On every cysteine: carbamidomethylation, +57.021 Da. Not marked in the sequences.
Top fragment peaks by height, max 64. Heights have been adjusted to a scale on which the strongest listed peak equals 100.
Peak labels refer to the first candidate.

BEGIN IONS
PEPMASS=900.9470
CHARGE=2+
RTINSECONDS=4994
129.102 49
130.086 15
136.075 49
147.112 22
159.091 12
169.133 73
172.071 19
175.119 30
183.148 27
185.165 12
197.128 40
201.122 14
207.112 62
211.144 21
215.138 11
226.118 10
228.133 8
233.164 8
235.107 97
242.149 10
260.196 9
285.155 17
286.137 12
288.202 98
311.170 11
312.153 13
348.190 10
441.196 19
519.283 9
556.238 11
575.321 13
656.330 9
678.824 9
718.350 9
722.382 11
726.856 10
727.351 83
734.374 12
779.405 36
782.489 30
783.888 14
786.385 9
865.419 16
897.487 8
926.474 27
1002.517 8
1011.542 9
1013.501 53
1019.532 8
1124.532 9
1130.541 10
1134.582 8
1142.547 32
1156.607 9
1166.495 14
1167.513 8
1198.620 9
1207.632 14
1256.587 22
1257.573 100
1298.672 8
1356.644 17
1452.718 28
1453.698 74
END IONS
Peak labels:
175.119,y1 +R
288.202,y2 +L
575.321,y5 +TAD
722.382,y6 +F
779.405,y7 +G
926.474,y8 +F
1013.501,y9 +S
1142.547,y10 +E
1256.587,y11 +N
1452.718,y13 +PV
726.856,y13++
235.107,b2 +AY
348.190,b3 +L
1124.532,y10-H2O
718.350,y13-NH3++
207.112,a2
311.170,int. PVN
136.075,Y immonium
727.351,y13++ isotope
Best match: AYLPVNESFGFTADLR at M+1 (highly likely)
Molecular formula: C83H122N20O25 | Calculated monoisotopic mass: 1798.8890 Da | Cleavages seen: 11 of 15

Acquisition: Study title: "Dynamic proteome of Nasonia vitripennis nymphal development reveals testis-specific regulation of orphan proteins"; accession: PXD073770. Biological source: Nasonia vitripennis. Proteins were digested with trypsin. Spectra were acquired on Q Exactive HF.